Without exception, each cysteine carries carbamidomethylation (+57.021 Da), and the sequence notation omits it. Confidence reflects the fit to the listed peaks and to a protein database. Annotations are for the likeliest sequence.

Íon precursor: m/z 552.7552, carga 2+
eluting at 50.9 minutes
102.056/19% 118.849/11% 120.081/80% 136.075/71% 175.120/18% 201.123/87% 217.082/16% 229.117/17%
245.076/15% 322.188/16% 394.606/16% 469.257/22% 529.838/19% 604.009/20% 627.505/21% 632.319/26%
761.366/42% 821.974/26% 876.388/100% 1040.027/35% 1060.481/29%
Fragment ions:
y1 +R: 175.120
y2 +F: 322.188
y3 +F: 469.257
y4 +Y: 632.319
y5 +E: 761.366
y6 +D: 876.388
b2 +VE: 229.117
a2: 201.123
internal ED-CO: 217.082
internal ED: 245.076
immonium E: 102.056
immonium F: 120.081
immonium Y: 136.075
Candidate: VEDEYFFR (prob. 99%)
Modified residues: none
Monoisotopic mass: 1103.4924 Da
Error: +3.1 ppm
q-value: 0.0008
Protein: Outer membrane protein assembly factor BamA (HMPREF9195_01345, A0AA87NRY2)
Protein positions: 639-646
Neutral mass: 1103.496 Da
Order not shown by the fragments: V1-E2

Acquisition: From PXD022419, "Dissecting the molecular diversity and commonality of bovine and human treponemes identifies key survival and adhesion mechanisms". Experimental condition: material: cell pellet. The proteins were cleaved with trypsin. Run on Q Exactive.